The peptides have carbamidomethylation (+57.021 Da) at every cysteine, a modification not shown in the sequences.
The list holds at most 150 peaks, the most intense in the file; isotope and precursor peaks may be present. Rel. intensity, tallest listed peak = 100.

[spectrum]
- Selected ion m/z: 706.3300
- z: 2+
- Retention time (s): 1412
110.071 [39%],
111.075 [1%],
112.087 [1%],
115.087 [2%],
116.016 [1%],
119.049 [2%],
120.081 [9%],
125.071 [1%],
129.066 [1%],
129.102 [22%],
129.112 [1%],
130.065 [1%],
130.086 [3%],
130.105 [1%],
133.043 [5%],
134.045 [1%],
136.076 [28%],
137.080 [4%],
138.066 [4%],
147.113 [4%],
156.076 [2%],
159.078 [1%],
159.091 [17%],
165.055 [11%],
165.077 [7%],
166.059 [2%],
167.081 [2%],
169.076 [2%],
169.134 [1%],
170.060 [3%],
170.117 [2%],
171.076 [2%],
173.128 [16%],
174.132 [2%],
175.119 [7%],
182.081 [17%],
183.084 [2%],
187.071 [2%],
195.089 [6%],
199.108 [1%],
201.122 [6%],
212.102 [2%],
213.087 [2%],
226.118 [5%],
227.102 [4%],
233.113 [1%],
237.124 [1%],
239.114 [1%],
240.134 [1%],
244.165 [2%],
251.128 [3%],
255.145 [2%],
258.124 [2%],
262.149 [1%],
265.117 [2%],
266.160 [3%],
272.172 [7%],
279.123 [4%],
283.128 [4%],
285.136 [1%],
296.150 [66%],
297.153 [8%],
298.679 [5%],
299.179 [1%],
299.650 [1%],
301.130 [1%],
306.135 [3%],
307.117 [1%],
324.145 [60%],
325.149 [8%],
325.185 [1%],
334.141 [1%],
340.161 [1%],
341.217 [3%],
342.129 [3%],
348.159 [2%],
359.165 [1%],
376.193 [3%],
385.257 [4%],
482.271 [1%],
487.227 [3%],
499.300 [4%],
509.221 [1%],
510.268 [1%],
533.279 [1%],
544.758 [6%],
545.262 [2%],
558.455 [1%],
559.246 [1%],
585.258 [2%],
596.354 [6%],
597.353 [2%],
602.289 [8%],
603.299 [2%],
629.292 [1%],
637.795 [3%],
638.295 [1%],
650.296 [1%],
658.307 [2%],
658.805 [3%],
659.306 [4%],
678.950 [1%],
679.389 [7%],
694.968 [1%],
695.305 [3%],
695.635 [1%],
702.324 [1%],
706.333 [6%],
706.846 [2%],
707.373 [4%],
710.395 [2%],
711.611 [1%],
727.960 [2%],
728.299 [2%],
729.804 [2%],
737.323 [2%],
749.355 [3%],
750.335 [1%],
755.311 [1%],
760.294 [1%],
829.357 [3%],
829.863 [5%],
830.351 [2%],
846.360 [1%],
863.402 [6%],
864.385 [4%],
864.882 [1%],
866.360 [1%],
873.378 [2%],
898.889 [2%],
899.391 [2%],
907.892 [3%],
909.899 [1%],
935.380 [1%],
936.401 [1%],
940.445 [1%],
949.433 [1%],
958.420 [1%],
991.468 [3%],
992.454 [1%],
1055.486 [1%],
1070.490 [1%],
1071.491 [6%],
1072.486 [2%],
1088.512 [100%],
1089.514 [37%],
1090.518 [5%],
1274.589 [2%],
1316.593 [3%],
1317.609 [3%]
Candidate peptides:
* HWPQNFPENSR | 0.99
Elemental formula: C63H86N20O18
Calculated mass: 1410.6429 Da
Protein: Cubilin (CUBN, O60494)
Explained peaks: imm H at 110.071, imm H+i at 111.075, imm R-NH3 at 112.087, imm F at 120.081, imm R at 129.112, imm W at 159.091, y1 at 175.119, internal PE-CO at 199.108, internal PQ at 226.118, internal PE at 227.102, y2 at 262.149, a2 at 296.150, a2+i at 297.153, b2-H2O at 306.135, b2 at 324.145, b2+i at 325.149, internal PQN at 340.161, y3-NH3 at 359.165, y3 at 376.193, y4-H2O at 487.227, y9^2 at 544.758, y9^2+i at 545.262, y5-NH3 at 585.258, y5 at 602.289, y10-NH3^2 at 629.292, y10^2 at 637.795, y10^2+i at 638.295, parent^2 at 706.333, y6 at 749.355, y7 at 863.402, y8 at 991.468, y9-H2O at 1070.490, y9-NH3 at 1071.491, y9-NH3+i at 1072.486, y9 at 1088.512, y9+i at 1089.514, y9+2i at 1090.518, y10 at 1274.589

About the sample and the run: Source organism: Homo sapiens. How were the ions fragmented? By HCD.